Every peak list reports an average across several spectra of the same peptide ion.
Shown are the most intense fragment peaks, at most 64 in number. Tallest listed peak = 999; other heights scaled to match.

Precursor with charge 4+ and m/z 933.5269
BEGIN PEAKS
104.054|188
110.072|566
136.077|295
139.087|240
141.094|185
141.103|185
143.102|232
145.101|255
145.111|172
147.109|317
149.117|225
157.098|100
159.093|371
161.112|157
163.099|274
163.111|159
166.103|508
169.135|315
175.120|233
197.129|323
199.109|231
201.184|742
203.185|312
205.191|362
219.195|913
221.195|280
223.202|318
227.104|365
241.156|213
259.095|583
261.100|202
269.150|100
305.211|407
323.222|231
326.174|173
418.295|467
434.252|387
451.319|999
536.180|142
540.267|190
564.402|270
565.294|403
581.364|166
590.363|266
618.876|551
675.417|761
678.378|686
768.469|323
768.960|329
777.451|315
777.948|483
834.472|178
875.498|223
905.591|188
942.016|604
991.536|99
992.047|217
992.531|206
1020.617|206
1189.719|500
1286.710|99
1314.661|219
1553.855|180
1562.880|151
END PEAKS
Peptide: [iTRAQ8plex]-LK[iTRAQ8plex]AEEGIWMTDVPVPELGHN[Deamidated]DLLIK[iTRAQ8plex], 0.99
PTMs: an iTRAQ 8-plex tag on the N-terminus, an iTRAQ 8-plex tag on K2, deamidation on N20 and an iTRAQ 8-plex tag on K25; Formula: C149[13C]21H276N39[15N]3O48S; Share of listed intensity explained: 41%; Cleavages seen: 12 of 24; Taxon: Escherichia coli; Order not shown by the fragments: K2-E5, M9-D11, P13-V14, P15-H19, D21-L23
Fragment assignments: 104.054 (Imm-M) | 110.072 (Imm-H) | 159.093 (Imm-W) | 305.211 (intact tag) | 326.174 (internal VPE) | 418.295 (b1) | 451.319 (y1) | 564.402 (y2) | 581.364 (b5-18^2+) | 590.363 (b5^2+) | 618.876 (b6^2+) | 675.417 (b7^2+) | 768.469 (b8^2+) | 768.960 (b8^2+ M+1) | 777.451 (y11^2+) | 777.948 (y11^2+ M+1) | 875.498 (y13^2+) | 905.591 (y5) | 942.016 (b11^2+) | 991.536 (b12^2+) | 992.047 (b12^2+ M+1) | 1020.617 (y6) | 1553.855 (y11)

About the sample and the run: Source organism: Escherichia coli. Fragmentation used: HCD.